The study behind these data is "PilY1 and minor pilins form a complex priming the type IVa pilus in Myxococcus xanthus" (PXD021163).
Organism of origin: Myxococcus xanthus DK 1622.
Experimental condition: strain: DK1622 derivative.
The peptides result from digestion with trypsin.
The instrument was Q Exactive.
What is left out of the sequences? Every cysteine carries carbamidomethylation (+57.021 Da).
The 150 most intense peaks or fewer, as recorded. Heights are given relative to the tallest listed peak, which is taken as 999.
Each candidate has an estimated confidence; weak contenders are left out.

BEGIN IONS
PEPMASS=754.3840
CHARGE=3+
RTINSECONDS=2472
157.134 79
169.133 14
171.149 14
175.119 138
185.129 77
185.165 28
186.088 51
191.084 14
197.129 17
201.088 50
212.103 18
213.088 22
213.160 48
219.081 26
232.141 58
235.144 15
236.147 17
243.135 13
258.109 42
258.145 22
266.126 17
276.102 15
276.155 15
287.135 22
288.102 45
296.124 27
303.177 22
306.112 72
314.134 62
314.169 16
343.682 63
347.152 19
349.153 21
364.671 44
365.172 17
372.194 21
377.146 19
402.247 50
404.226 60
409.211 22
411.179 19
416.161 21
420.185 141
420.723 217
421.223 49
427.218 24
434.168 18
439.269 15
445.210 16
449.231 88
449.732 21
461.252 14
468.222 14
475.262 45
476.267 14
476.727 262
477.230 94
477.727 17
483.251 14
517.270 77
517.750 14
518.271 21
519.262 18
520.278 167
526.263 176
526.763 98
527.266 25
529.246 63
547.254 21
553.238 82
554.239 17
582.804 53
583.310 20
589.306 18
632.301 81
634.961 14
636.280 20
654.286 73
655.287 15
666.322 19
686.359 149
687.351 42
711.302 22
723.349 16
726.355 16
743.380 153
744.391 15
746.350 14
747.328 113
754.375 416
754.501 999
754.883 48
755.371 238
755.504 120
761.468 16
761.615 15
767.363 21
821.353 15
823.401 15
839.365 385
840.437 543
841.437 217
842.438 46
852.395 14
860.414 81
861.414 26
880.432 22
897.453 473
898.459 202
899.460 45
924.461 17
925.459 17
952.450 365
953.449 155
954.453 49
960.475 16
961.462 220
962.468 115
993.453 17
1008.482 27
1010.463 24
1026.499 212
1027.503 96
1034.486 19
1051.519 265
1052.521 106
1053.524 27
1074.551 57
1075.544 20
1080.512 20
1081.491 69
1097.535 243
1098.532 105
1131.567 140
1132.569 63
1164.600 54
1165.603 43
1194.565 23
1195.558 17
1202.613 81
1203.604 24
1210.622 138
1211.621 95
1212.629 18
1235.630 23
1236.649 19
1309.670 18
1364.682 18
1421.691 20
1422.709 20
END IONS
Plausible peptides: {"HQDTATGQLVLAEGPGPNATQR": "confident"}
PTMs: none | Mass error: +4.7 ppm | Cleavages seen: 18 of 21 | Species: Myxococcus xanthus | Residues whose order the peaks leave open: H1-Q2, D3-A5
Labelled peaks:
157.134	int(LA-CO)
175.119	y1
185.129	int(LA)
185.165	int(LV-CO)
186.088	int(GQ)
201.088	int(AE)
212.103	int(PN)
213.160	int(LV)
258.109	int(AEG)
266.126	b2
287.135	int(TGQ)
303.177	y2
314.169	int(LAE)
343.682	y6++
347.152	b7-H2O++
372.194	y7++
404.226	y3
411.179	b8-H2O++
420.185	b8++
420.723	y8++
421.223	y8++ M+1
449.231	y9++
449.732	y9++ M+1
475.262	y4
476.267	y4 M+1
476.727	b9++
477.230	b9++ M+1
477.727	b9++ M+2
517.750	b10-NH3++
526.263	b10++
526.763	b10++ M+1
527.266	b10++ M+2
553.238	b5
554.239	b5 M+1
582.804	b11++
583.310	b11++ M+1
589.306	y5
636.280	b6-H2O
654.286	b6
655.287	b6 M+1
686.359	y6
711.302	b7
726.355	y7-NH3
743.380	y7
821.353	b8-H2O
823.401	y8-NH3
839.365	b8
840.437	y8
841.437	y8 M+1
842.438	y8 M+2
880.432	y9-NH3
897.453	y9
898.459	y9 M+1
899.460	y9 M+2
952.450	b9
953.449	b9 M+1
954.453	b9 M+2
1008.482	y10-H2O
1026.499	y10
1027.503	y10 M+1
1034.486	b10-NH3
1051.519	b10
1052.521	b10 M+1
1053.524	b10 M+2
1080.512	y11-NH3
1097.535	y11
1098.532	y11 M+1
1164.600	b11
1165.603	b11 M+1
1210.622	y12
1211.621	y12 M+1
1212.629	y12 M+2
1235.630	b12
1364.682	b13
1421.691	b14
Probably co-isolated: GTM(+15.99)AGLTLDNDAVGR, charge 2, m/z 753.86; its peaks: y2 232.141, b3 306.112, b4 377.146, y4 402.247, b5 434.168, y5 517.270, b6 547.254, y9 960.475